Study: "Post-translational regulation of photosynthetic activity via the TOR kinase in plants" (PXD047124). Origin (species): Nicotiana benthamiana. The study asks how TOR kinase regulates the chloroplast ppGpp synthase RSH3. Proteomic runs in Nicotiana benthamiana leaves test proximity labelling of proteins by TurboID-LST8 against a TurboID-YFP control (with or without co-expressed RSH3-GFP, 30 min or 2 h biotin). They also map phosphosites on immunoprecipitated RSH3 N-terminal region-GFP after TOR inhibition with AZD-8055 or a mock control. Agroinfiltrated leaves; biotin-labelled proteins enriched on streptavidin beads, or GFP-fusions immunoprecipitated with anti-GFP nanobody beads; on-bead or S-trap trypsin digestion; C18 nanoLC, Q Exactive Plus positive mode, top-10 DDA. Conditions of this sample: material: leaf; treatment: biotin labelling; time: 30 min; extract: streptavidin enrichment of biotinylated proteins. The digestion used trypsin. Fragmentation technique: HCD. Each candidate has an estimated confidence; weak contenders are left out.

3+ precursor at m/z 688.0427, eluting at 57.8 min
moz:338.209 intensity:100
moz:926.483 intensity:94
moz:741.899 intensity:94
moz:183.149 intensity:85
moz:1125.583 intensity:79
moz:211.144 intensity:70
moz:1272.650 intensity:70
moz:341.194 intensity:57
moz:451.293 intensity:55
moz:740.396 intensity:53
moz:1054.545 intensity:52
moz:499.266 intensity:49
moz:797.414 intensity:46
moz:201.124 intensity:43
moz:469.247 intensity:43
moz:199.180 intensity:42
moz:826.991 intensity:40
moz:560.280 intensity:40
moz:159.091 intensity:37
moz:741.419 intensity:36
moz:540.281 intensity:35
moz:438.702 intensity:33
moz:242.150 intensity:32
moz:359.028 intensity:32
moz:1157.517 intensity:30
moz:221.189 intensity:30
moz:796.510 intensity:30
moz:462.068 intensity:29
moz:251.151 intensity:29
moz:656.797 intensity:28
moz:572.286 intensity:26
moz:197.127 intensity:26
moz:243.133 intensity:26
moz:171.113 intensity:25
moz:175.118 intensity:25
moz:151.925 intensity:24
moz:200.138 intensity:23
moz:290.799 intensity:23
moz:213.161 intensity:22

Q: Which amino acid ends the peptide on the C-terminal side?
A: Lysine, symbol K.

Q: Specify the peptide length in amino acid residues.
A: Peptide length = 18 residues.

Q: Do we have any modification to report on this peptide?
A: Yes, it bears cyclisation to pyroglutamate on the N-terminus.

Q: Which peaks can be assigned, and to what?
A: 338.209 = b3; 926.483 = y8; 741.899 = y13^2; 183.149 = PI-CO internal; 1125.583 = y10; 211.144 = PI internal; 1272.650 = y11; 341.194 = y3; 451.293 = b4; 1054.545 = y9; 499.266 = y5; 797.414 = y14-H2O^2; 159.091 = imm(W); 242.150 = IQ internal; 197.127 = a2; 243.133 = IE internal

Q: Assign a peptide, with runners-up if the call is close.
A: (pyro)-QILIEPIFAQWIQSAHGK
ID confidence: almost certain

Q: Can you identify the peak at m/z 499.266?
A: It is y5 at m/z 499.266: the last 5 residues (SAHGK), charge 1+.